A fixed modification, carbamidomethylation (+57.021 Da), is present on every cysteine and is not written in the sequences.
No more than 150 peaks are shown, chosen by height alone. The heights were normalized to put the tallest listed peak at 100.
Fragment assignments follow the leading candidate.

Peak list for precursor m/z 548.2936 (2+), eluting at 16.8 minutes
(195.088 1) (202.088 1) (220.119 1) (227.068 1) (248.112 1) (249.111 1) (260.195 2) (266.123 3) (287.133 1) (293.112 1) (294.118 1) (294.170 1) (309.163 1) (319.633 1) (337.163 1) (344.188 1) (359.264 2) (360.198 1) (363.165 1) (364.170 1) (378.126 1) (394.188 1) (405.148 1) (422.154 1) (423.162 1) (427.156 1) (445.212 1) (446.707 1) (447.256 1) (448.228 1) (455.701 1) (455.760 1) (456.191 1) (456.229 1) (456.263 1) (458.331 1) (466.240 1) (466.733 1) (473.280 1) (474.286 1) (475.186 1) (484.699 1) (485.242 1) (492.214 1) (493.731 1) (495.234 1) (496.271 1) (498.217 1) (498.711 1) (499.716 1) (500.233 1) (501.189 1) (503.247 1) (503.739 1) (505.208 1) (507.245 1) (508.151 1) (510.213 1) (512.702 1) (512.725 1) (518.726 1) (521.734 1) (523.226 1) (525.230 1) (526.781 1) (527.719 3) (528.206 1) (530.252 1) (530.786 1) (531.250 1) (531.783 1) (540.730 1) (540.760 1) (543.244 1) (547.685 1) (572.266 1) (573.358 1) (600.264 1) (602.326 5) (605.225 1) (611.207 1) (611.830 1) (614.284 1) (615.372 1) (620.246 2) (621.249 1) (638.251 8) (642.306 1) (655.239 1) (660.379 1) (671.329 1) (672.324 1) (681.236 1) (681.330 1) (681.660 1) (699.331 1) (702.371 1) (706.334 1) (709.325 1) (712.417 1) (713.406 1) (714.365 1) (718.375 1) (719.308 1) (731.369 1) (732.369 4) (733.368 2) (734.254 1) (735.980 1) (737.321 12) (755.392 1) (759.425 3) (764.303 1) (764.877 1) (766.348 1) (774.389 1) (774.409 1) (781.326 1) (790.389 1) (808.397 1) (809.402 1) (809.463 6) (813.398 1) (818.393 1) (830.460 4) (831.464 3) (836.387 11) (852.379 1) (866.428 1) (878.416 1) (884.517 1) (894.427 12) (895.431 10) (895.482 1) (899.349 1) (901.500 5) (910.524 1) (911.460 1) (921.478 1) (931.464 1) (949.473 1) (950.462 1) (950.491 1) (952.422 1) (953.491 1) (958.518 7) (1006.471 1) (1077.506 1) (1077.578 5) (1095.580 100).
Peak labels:
260.195  y2
359.264  y3
458.331  y4
573.358  y5
759.425  y7
830.460  y8
901.500  y9
958.518  y10
195.088  b2
266.123  b3
337.163  b4
394.188  b5
523.226  b6
638.251  b7
319.633  b7 2+
737.321  b8
836.387  b9
949.473  b10
248.112  b3-H2O
505.208  b6-H2O
620.246  b7-H2O
719.308  b8-H2O
931.464  b10-H2O
466.240  b10-H2O 2+
309.163  a4
709.325  a8
808.397  a9
921.478  a10
1095.580  precursor
809.402  a9 13C
831.464  y8 13C
What it could be: {"HGAAGEDVVLK": "99%"}
PTMs: none | Precursor error: +0.6 ppm | Share of listed intensity explained: 63% | Source protein: GTPase Obg/CgtA (cgtA, B8GYI7) | Location: 79-89 | Protein's organism: Caulobacter vibrioides | Measured neutral mass: 1094.573 Da | Order taken from the database: none
Probable second peptide in the scan: AQYEEIANR [z=2] - y3 360.198, b3 363.165, y4 473.280, y5 602.326, b5 621.249, y6 731.369, y7 894.427

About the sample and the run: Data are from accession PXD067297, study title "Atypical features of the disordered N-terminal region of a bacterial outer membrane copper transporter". Derived from Caulobacter vibrioides NA1000. Recorded for this sample: strain: NA1000; medium: PYE. Cleavage enzyme: trypsin. Instrument of acquisition: timsTOF Pro.